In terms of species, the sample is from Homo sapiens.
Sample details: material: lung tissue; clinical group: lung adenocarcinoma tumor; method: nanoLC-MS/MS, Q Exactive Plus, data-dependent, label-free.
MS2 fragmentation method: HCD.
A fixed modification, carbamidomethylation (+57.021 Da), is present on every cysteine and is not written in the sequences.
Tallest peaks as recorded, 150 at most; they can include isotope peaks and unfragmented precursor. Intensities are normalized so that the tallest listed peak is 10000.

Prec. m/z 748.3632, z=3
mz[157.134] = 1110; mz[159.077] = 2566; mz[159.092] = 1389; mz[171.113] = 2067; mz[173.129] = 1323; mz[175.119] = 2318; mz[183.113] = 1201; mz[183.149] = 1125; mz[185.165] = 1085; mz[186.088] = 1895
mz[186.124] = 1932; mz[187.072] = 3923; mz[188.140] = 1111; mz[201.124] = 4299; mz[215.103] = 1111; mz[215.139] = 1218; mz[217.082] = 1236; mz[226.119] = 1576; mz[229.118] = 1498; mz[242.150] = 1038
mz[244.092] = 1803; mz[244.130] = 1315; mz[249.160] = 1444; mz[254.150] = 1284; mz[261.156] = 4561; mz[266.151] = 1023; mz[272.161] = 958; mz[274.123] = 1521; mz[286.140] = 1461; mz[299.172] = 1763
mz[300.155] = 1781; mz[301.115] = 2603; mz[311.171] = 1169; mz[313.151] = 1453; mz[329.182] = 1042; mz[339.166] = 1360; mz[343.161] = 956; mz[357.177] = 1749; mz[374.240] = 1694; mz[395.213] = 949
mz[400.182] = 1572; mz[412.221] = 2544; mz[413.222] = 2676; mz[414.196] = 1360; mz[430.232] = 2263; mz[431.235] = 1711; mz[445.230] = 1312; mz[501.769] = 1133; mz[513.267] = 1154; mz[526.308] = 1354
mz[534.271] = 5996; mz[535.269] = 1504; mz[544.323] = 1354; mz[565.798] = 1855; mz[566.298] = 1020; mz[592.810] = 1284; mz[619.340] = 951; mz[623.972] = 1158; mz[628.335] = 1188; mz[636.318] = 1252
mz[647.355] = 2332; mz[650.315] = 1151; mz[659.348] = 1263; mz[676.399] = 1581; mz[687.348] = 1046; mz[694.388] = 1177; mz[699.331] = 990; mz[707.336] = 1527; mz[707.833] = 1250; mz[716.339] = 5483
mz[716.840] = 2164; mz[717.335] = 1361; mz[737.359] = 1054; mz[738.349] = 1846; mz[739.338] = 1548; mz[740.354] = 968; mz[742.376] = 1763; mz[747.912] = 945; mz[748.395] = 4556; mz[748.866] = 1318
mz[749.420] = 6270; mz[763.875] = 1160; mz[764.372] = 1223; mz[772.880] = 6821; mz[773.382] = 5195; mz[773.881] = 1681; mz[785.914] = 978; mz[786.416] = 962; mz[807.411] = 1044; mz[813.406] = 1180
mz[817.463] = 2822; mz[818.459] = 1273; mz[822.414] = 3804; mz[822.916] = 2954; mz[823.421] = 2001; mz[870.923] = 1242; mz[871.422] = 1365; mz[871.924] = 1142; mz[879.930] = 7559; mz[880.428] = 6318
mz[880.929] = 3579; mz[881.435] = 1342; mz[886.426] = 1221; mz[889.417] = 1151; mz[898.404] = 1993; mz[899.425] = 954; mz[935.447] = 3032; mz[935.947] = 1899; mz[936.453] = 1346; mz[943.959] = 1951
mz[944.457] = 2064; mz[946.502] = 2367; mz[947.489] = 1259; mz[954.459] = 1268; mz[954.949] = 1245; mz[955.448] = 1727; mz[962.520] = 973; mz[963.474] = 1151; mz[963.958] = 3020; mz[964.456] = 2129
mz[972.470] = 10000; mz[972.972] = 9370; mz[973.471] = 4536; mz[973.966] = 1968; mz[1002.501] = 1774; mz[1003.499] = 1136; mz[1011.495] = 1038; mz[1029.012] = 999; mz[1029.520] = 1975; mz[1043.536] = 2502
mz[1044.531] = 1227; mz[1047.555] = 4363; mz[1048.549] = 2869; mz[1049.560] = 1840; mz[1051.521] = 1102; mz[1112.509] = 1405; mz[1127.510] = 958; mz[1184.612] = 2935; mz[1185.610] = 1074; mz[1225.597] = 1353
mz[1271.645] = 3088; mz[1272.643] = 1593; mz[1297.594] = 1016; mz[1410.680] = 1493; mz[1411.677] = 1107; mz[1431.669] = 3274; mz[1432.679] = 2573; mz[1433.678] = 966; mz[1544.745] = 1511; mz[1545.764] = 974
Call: ADLGQDVICSHTEGLICLNK
Confidence in the match: 99%
Molecular formula: C93H155N27O33S2 | Calculated monoisotopic mass: 2242.0722 Da | Mass error: -2.0 ppm | Explained intensity: 65% | Cleavages seen: 16 of 19 | Taxon: Homo sapiens | Neutral mass: 2242.068 Da
Peak identities: 159.077 -> a2 | 171.113 -> internal-LG | 186.088 -> internal-GQ | 187.072 -> b2 | 201.124 -> internal-DL-CO | 215.103 -> internal-DV | 229.118 -> internal-DL | 244.092 -> internal-QD | 244.130 -> y2-NH3 | 261.156 -> y2 | 272.161 -> a3 | 274.123 -> internal-IC | 286.140 -> internal-DLG | 299.172 -> internal-LGQ | 300.155 -> b3 | 301.115 -> internal-GQD | 329.182 -> a4 | 339.166 -> b4-H2O | 343.161 -> internal-QDV | 357.177 -> b4 | 374.240 -> y3 | 400.182 -> internal-GQDV | 414.196 -> internal-DLGQ | 534.271 -> y4 | 592.810 -> y10^2 | 636.318 -> y11^2 | 647.355 -> y5 | 699.331 -> b7 | 707.336 -> y12-H2O^2 | 707.833 -> y12-H2O^2 13C | 716.339 -> y12^2 | 716.840 -> y12^2 13C | 717.335 -> y12^2 13C2 | 763.875 -> y13-H2O^2 | 764.372 -> y13-NH3^2 | 772.880 -> y13^2 | 773.382 -> y13^2 13C | 773.881 -> y13^2 13C2 | 813.406 -> y14-H2O^2 | 817.463 -> y7 | 822.414 -> y14^2 | 822.916 -> y14^2 13C | 823.421 -> y14^2 13C2 | 870.923 -> y15-H2O^2 | 871.422 -> y15-H2O^2 13C | 871.924 -> y15-H2O^2 13C2 | 879.930 -> y15^2 | 880.428 -> y15^2 13C | 880.929 -> y15^2 13C2 | 881.435 -> y15^2 13C3 | 935.447 -> y16-NH3^2 | 935.947 -> y16-NH3^2 13C | 936.453 -> y16-NH3^2 13C2 | 943.959 -> y16^2 | 944.457 -> y16^2 13C | 946.502 -> y8 | 963.474 -> y17-H2O^2 | 963.958 -> y17-NH3^2 | 964.456 -> y17-NH3^2 13C | 972.470 -> y17^2 | 972.972 -> y17^2 13C | 973.471 -> y17^2 13C2 | 973.966 -> y17^2 13C3 | 1029.012 -> y18^2 | 1029.520 -> y18^2 13C | 1047.555 -> y9 | 1048.549 -> y9 13C | 1049.560 -> y9 13C2 | 1184.612 -> y10 | 1185.610 -> y10 13C | 1271.645 -> y11 | 1272.643 -> y11 13C | 1297.594 -> b12 | 1431.669 -> y12 | 1432.679 -> y12 13C | 1433.678 -> y12 13C2 | 1544.745 -> y13